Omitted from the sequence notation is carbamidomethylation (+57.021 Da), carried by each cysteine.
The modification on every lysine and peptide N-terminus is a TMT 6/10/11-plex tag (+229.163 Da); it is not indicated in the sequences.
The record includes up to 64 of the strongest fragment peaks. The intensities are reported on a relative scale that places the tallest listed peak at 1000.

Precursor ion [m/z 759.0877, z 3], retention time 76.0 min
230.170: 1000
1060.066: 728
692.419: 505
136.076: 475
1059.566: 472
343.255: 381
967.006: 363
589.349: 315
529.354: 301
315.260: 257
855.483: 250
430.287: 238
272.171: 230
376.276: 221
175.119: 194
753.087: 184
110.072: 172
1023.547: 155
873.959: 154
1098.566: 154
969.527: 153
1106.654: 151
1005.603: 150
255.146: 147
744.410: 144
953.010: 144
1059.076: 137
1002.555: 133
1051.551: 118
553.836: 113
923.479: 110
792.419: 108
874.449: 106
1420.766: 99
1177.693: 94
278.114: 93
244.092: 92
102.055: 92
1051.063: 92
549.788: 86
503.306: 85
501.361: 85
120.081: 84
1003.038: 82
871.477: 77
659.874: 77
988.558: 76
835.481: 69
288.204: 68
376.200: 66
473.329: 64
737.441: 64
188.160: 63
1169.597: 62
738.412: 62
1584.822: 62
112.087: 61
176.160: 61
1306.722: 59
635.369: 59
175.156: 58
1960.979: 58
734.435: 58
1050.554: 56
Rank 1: ISVYYNEATGGKYVPR [confident]
Mods: only the fixed ones
Elemental formula: C99[13C]8H165N23[15N]2O29
Error: -0.1 ppm
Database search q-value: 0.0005
Protein match: Tubulin beta-5 chain (Tubb5, P99024)
Protein's organism: Mus musculus
Observed mass: 2274.241 Da
Assigned peaks: 230.170 -> tag ion; 692.419 -> b4+; 136.076 -> Imm-Y; 343.255 -> b1+; 967.006 -> y15++; 589.349 -> y9++; 529.354 -> b3+; 315.260 -> a1+; 855.483 -> b5+; 430.287 -> b2+; 272.171 -> y2+; 175.119 -> y1+; 753.087 -> prec-H2O+++; 873.959 -> y13++; 1098.566 -> b7+; 969.527 -> b6+; 1106.654 -> y8+; 1005.603 -> y7+; 255.146 -> y2-NH3+; 953.010 -> b13++; 1002.555 -> b14++; 553.836 -> y8++; 923.479 -> y14++; 792.419 -> y12++; 1420.766 -> y11+; 1177.693 -> y9+; 278.114 -> internal YN; 244.092 -> internal NE; 102.055 -> Imm-E; 1051.063 -> b15++; 503.306 -> y7++; 501.361 -> a3+; 871.477 -> b12++; 1169.597 -> b8+; 112.087 -> Imm-R-NH3; 1306.722 -> y10+; 635.369 -> internal GGKY

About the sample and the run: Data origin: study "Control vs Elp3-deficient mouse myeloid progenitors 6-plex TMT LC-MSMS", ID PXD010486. The sample comes from Mus musculus. The study asks how loss of the tRNA-modifying Elongator subunit Elp3 changes the proteome of mouse bone marrow myeloid progenitors. Three pooled control (Elp3fl/fl) and three Elp3-deficient (Elp3fl/fl vav-iCre) samples were labelled with TMT 6-plex, combined and analysed together. Sample conditions: material: bone marrow myeloid progenitor cells (Lineage- Sca1- Kit+); genotypes mixed: control (Elp3 floxed) and Elp3-deficient (Elp3 floxed vav-iCre), 3 each. Protein digestion was performed with trypsin. Mass spectrometer used: Q Exactive.